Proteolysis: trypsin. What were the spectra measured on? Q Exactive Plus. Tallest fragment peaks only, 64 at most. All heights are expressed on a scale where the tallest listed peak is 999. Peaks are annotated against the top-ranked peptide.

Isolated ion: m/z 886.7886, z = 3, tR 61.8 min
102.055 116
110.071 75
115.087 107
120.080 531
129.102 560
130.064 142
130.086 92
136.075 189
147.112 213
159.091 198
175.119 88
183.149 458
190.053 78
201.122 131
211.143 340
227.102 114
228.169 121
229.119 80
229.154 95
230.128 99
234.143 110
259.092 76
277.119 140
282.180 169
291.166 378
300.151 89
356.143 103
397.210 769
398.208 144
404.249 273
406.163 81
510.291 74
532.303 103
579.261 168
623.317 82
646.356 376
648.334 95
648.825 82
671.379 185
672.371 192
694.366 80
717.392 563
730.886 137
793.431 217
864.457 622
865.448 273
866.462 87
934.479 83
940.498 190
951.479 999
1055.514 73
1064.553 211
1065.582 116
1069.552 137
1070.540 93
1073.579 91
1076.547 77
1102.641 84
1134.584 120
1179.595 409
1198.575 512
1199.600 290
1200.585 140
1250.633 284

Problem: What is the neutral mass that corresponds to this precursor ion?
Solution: It is 2657.344 Da, since (m/z − 1.00728) × 3 gives that value.

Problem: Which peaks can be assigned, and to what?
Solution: y1 +K 147.112 | y2 +S 234.143 | y3 +G 291.166 | y4 +L 404.249 | y5 +Q 532.303 | y6 +N 646.356 | y7 +A 717.392 | y8 +F 864.457 | y9 +S 951.479 | y10 +L 1064.553 | y11 +D 1179.595 | y12 +A 1250.633 | y14++ +PL 730.886 | b2 +VK 228.169 | b5 +FTM(ox) 623.317 | b7 +GL 793.431 | b7++ 397.210 | b8 +F 940.498 | b9 +E 1069.552 | b10 +E 1198.575 | y1-H2O 129.102 | y1-NH3 130.086 | y9-NH3 934.479 | b2-NH3 211.143 | b10-CH4SO 1134.584 | b19-NH3++ 1055.514 | prec-CH4SO+++ 865.448 | internal LS 201.122 | internal EP 227.102 | internal DL 229.119 | internal EE 259.092 | internal FE 277.119 | internal PLA 282.180 | internal EEP 356.143 | internal PLADL 510.291 | imm E 102.055 | imm F 120.080

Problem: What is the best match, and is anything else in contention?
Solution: VKFTM(ox)GLFEEPLADLSFANQLGSK
Confidence in the match: 99%